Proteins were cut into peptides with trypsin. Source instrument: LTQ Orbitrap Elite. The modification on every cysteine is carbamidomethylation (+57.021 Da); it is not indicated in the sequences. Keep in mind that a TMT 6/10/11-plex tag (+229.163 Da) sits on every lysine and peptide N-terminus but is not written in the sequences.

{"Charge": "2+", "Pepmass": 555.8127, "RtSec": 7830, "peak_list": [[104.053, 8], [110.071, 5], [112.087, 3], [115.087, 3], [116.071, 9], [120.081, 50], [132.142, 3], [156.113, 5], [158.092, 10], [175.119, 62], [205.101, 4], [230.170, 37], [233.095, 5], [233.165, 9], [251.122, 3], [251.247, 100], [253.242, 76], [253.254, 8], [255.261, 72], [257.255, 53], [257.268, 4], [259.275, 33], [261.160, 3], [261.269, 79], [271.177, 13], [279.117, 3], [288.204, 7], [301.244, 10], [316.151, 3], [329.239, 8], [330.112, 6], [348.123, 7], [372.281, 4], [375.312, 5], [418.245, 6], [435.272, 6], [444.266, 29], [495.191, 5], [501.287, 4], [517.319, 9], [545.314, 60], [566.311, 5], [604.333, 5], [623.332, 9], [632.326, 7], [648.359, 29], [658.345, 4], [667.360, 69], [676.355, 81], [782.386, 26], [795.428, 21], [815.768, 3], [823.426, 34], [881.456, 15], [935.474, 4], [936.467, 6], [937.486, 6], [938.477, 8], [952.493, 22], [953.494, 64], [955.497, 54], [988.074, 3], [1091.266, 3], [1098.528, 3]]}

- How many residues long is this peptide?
  Peptide length = 7 residues.

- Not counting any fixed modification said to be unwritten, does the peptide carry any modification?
  No, none.

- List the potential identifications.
  VDTMFLR (prob. 0.99)

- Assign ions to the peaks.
  676.355 b4; 667.360 y5; 175.119 y1; 545.314 b3; 120.081 imm. F; 230.170 intact tag; 823.426 b5; 444.266 b2; 648.359 a4; 782.386 y6; 795.428 a5; 271.177 y2-NH3; 301.244 a1; 158.092 y1-NH3; 517.319 a3; 329.239 b1; 104.053 imm. M; 288.204 y2; 348.123 DTM internal; 330.112 DTM-H2O internal; 435.272 y3; 418.245 y3-NH3; 566.311 y4; 495.191 DTMF internal; 658.345 b4-H2O; 112.087 imm. R-NH3

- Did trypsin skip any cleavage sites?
  Missed sites: 0.

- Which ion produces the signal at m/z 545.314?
  m/z 545.314, ion b3, the first 3 residues (VDT), charge 1+.

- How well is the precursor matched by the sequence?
  Calculation gives m/z 555.8126, hence an error of +0.2 ppm.